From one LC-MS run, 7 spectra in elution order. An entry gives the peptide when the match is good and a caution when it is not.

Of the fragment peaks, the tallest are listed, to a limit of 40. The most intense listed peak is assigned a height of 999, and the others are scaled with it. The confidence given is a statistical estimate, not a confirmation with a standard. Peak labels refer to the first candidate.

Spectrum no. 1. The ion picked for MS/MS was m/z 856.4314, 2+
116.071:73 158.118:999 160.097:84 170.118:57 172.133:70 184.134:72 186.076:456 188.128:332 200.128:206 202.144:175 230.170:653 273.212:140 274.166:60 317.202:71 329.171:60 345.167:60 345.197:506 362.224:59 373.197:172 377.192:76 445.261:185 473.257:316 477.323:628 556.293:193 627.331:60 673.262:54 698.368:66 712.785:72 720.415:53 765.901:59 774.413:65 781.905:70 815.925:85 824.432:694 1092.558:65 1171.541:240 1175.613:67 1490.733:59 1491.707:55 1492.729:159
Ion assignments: y2 +K(+229.16)T at 477.323, y4 +QD at 720.415, b1 +(+229.16)-D at 345.197, b2 +Q at 473.257, y9-64 at 1175.613, b3-64 at 556.293, b4-64 at 627.331, b5-64 at 698.368, b9-64 at 1171.541, a1 at 317.202, a2 at 445.261, parent-64(2+) at 824.432, cleaved tag at 230.170
Peptide call: (+229.16)-DQM(+15.99)AATEQDK(+229.16)T
Probability correct: 0.99
Modifications: a TMT 6/10/11-plex tag on the N-terminus, oxidation on M3 and a TMT 6/10/11-plex tag on K10; Elemental formula: C64[13C]8H120N16[15N]2O27S; Share of listed intensity explained: 49%; Specificity: one end was not made by the enzyme

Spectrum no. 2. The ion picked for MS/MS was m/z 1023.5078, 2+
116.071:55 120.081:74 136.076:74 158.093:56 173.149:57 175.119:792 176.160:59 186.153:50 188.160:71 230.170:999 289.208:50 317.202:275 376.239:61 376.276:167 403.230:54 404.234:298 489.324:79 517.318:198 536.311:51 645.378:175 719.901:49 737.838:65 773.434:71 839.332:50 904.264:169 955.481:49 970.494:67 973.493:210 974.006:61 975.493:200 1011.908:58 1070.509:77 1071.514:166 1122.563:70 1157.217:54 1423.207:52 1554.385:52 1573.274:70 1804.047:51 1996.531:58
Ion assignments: y1 +R at 175.119, y3 +LD at 403.230, y7 at 1070.509, b1 +(+229.16)-S at 317.202, b2 +S at 404.234, b3 +L at 517.318, b4 +Q at 645.378, b5 +Q at 773.434, b7 +SD at 975.493, b8 +F at 1122.563, y1-17 at 158.093, a1 at 289.208, a2 at 376.239, a3 at 489.324, imm(F) at 120.081, imm(Y) at 136.076, cleaved tag at 230.170, y7+i at 1071.514
Peptide call: (+229.16)-SSLQQSDFEYK(+100.02)LDR at M+1
Probability correct: 0.90
Modifications: a TMT 6/10/11-plex tag on the N-terminus and succinylation on K11; Elemental formula: C86[13C]4H138N21[15N]O32; Share of listed intensity explained: 70%

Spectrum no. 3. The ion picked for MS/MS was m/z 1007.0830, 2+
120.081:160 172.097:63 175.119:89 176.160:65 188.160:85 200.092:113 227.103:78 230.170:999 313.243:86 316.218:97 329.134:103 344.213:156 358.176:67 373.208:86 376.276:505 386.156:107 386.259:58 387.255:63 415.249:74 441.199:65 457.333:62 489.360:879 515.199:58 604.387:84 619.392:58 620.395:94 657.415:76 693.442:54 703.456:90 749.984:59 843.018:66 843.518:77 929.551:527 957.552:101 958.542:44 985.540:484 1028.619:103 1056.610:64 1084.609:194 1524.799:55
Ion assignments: y1 +K(+229.16) at 376.276, y2 +I at 489.360, y3 +D at 604.387, y4 +V at 703.456, y6 +PE at 929.551, y7 +V at 1028.619, b6 at 985.540, b7 +V at 1084.609, b11 at 1524.799, a6 at 957.552, a7 at 1056.610, internal-PE at 227.103, internal-PEVD at 441.199, cleaved tag at 230.170
Peptide call: (+229.16)-VEGEIK(+100.02)VPEVDIK(+229.16)
Probability correct: 0.85
Modifications: a TMT 6/10/11-plex tag on the N-terminus, succinylation on K6 and a TMT 6/10/11-plex tag on K13; Elemental formula: C85[13C]8H155N17[15N]2O29; Share of listed intensity explained: 67%

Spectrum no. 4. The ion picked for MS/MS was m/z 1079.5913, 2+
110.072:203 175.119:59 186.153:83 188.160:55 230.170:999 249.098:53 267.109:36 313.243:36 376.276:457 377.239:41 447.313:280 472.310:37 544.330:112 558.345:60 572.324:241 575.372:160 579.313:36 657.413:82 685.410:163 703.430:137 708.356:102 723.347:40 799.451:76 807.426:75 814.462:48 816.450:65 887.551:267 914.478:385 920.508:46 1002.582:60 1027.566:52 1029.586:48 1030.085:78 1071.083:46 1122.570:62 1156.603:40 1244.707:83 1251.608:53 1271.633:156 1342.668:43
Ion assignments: y1 +K(+229.16) at 376.276, y2 +A at 447.313, y3 +Q at 575.372, y4 +Q at 703.430, y6 +AL at 887.551, y7 +D at 1002.582, y9 +LE at 1244.707, b2 +(+229.16)-NK(+100.02) at 572.324, b3 +L at 685.410, b4 +N at 799.451, b5 +D at 914.478, b6 +L at 1027.566, b7 +E at 1156.603, b8 +D at 1271.633, b9 +A at 1342.668, y3-17 at 558.345, a2 at 544.330, a3 at 657.413, parent-17(2+) at 1071.083, cleaved tag at 230.170
Peptide call: (+229.16)-NK(+100.02)LNDLEDALQQAK(+229.16)
Probability correct: 0.90
Modifications: a TMT 6/10/11-plex tag on the N-terminus, succinylation on K2 and a TMT 6/10/11-plex tag on K14; Elemental formula: C87[13C]8H158N22[15N]2O32; Share of listed intensity explained: 76%

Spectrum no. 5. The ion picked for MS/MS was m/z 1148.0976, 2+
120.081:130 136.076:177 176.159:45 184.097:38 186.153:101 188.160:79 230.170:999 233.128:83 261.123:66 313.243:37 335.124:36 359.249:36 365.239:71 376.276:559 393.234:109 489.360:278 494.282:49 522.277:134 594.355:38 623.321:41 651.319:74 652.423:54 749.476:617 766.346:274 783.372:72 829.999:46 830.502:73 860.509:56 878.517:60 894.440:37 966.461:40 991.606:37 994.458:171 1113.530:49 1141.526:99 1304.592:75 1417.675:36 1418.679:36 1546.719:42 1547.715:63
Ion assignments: y1 +K(+229.16) at 376.276, y2 +L at 489.360, y3 +Y at 652.423, y4 +P at 749.476, y5 +E at 878.517, y6 +L at 991.606, b1 +(+229.16)-Y at 393.234, b2 +E at 522.277, b3 +E at 651.319, b4 +D at 766.346, b5 +K(+100.02) at 994.458, b6 +F at 1141.526, b7 +Y at 1304.592, b8 +L at 1417.675, b9 +E at 1546.719, y1-17 at 359.249, y5-18 at 860.509, a1 at 365.239, a2 at 494.282, a3 at 623.321, a5 at 966.461, a6 at 1113.530, internal-PY-28 at 233.128, internal-PY at 261.123, imm(F) at 120.081, imm(Y) at 136.076, cleaved tag at 230.170, b8+i at 1418.679, b9+i at 1547.715
Peptide call: (+229.16)-YEEDK(+100.02)FYLEPYLK(+229.16)
Probability correct: 0.90
Modifications: a TMT 6/10/11-plex tag on the N-terminus, succinylation on K5 and a TMT 6/10/11-plex tag on K13; Elemental formula: C104[13C]8H161N17[15N]2O32; Share of listed intensity explained: 88%

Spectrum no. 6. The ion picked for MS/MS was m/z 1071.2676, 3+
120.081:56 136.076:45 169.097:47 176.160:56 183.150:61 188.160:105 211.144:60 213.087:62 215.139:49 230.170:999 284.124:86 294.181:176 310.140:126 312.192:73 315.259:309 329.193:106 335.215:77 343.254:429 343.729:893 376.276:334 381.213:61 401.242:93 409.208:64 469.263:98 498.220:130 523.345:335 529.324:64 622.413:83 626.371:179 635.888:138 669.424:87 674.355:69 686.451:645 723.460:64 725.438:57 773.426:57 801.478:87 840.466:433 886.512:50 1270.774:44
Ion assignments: y1 +K(+229.16) at 376.276, y4 +GPR at 686.451, y4(2+) at 343.729, y5 +N(+0.98) at 801.478, y5(2+) at 401.242, y10 at 1270.774, y10(2+) at 635.888, b1 +(+229.16)-I at 343.254, b4 +PAD at 626.371, b5 +V at 725.438, b6 +D at 840.466, y4-17 at 669.424, y4-17(2+) at 335.215, a1 at 315.259, internal-PA at 169.097, internal-PL-28 at 183.150, internal-PL at 211.144, internal-DP at 213.087, internal-LT at 215.139, internal-PAD at 284.124, internal-PLT-18 at 294.181, internal-PLT at 312.192, internal-PADVD at 498.220, cleaved tag at 230.170
Peptide call: (+229.16)-IPADVDPLTITSSLSSDGVLTVN(+0.98)GPRK(+229.16)
Probability correct: 0.90
Modifications: a TMT 6/10/11-plex tag on the N-terminus, deamidation on N23 and a TMT 6/10/11-plex tag on K27; Elemental formula: C135[13C]8H241N33[15N]2O47; Share of listed intensity explained: 79%

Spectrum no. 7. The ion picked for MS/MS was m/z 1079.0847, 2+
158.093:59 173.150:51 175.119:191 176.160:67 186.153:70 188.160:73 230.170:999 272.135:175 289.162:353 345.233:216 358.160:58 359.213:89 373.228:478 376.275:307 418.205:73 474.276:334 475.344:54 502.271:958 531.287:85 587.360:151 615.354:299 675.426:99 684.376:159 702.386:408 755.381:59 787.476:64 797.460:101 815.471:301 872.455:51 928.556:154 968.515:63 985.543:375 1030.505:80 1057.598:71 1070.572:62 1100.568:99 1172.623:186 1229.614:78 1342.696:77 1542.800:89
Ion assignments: y1 +R at 175.119, y2 +N at 289.162, y3 +E at 418.205, y4 +I at 531.287, y7 +NQV at 872.455, y8 +L at 985.543, y9 +D at 1100.568, y10 +E at 1229.614, y11 +L at 1342.696, y13 +SL at 1542.800, b1 +(+229.16)-E(+14.02) at 373.228, b2 +E at 502.271, b3 +I at 615.354, b4 +S at 702.386, b5 +L at 815.471, b6 +L at 928.556, b7 +E at 1057.598, b8 +D at 1172.623, y1-17 at 158.093, y2-17 at 272.135, y8-17 at 968.515, b4-18 at 684.376, b5-18 at 797.460, a1 at 345.233, a2 at 474.276, a3 at 587.360, a5 at 787.476, parent-17(2+) at 1070.572, internal-LED at 358.160, cleaved tag at 230.170
Peptide call: (+229.16)-E(+14.02)EISLLEDLNQVIENR
Probability correct: 0.70
Alternative assignments: (+229.16)-EE(+14.02)ISLLEDLNQVIENR - 0.20
The site of the modification is ambiguous.

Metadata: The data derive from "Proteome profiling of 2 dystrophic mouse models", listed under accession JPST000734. The sample was prepared from Mus musculus. Sample conditions: strain: C57BL/6 background; material: tibialis anterior muscle; health: mixed: healthy and Duchenne muscular dystrophy models; time: 80 weeks of age; multiplexed genotypes: wild type, mdx, mdx52 (3 mice each); fraction: IEF fraction 14. For digestion, trypsin was used. Tandem mass spectra were obtained on Q Exactive by means of HCD fragmentation.